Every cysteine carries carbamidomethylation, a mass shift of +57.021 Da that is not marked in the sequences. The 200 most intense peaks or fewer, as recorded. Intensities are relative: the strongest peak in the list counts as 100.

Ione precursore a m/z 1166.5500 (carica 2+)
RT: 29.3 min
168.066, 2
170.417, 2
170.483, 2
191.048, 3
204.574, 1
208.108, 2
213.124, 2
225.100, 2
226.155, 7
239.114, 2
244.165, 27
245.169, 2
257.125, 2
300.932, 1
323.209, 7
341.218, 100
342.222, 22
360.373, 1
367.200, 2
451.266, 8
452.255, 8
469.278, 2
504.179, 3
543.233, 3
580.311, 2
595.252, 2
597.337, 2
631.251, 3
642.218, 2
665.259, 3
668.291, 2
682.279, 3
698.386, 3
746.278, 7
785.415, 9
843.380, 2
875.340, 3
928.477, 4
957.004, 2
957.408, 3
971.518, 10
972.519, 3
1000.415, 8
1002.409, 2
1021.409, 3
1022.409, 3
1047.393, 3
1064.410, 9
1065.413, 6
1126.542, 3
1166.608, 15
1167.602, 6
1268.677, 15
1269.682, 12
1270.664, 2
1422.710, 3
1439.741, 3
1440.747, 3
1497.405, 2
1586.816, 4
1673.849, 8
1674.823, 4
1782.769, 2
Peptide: [Carbamyl]-M[Oxidation]ETTHSFGNPSISVSTQQPPK 99%
Molecular formula: C98H154N28O36S
Bonds covered: 12 of 20
Taxon: Homo sapiens
Precursor neutral mass: 2331.085 Da
Stretches of unproven order: E2-H5, G8-N9, P10-I12, S13-V14, P20-K21
Peak annotations: 191.05 (b1) | 225.10 (internal-HS) | 226.16 (y2-H2O) | 239.11 (internal-TH) | 244.17 (y2) | 245.17 (y2 isotope) | 257.13 (internal-QQ) | 323.21 (y3-H2O) | 341.22 (y3) | 342.22 (y3 isotope) | 451.27 (y4-H2O) | 452.26 (y4-NH3) | 469.28 (y4) | 504.18 (b4-H2O) | 580.31 (y5-NH3) | 597.34 (y5) | 682.28 (b6-CH4SO) | 698.39 (y6) | 746.28 (b6) | 785.42 (y7) | 875.34 (b7-H2O) | 971.52 (y9) | 972.52 (y9 isotope) | 1000.42 (b9-CH4SO) | 1047.39 (b9-NH3) | 1064.41 (b9) | 1065.41 (b9 isotope) | 1268.68 (y12) | 1269.68 (y12 isotope) | 1422.71 (y14-NH3) | 1439.74 (y14) | 1440.75 (y14 isotope) | 1586.82 (y15) | 1673.85 (y16)

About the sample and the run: The analysed material came from Homo sapiens. Recorded for this sample: material: lung tissue; clinical group: adjacent non-tumor lung; method: label-free LC-MS/MS, Q Exactive, basic reversed-phase fractionation; fraction: bRPLC fraction 06. Peptides were produced with trypsin as the protease. Note that fragmentation was by HCD.